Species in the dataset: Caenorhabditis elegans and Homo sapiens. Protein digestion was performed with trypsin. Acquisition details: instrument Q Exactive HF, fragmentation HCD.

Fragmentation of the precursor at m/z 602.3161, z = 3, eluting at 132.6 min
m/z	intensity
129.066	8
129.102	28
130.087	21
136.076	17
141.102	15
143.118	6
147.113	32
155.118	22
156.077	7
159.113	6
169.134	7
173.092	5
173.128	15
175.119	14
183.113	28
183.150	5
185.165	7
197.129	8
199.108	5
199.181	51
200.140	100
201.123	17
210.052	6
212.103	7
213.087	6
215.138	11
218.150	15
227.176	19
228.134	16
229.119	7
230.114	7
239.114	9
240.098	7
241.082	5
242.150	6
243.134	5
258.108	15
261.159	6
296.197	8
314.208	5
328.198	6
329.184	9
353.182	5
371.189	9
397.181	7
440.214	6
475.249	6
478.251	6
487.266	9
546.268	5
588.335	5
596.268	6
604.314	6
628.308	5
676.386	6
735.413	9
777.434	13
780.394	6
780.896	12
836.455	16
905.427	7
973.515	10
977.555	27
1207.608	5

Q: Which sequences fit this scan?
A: NIQELSFHTFLEQAK [very strong]

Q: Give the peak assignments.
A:
129.102 y1-H2O
130.087 y1-NH3
147.113 y1
200.140 a2
201.123 y2-NH3
218.150 y2
228.134 b2
328.198 a3
329.184 y3-NH3
475.249 y4
478.251 y8-H2O++
487.266 y8++
588.335 y5
604.314 y10++
735.413 y6
780.394 y13-H2O++
780.896 y13-NH3++
836.455 y7
973.515 y8
1207.608 y10

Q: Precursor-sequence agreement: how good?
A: Compared with the calculated m/z (602.3125), the error amounts to +6.0 ppm.

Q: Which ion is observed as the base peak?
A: m/z 200.140 = a2; the first 2 residues (NI), charge 1+, minus CO.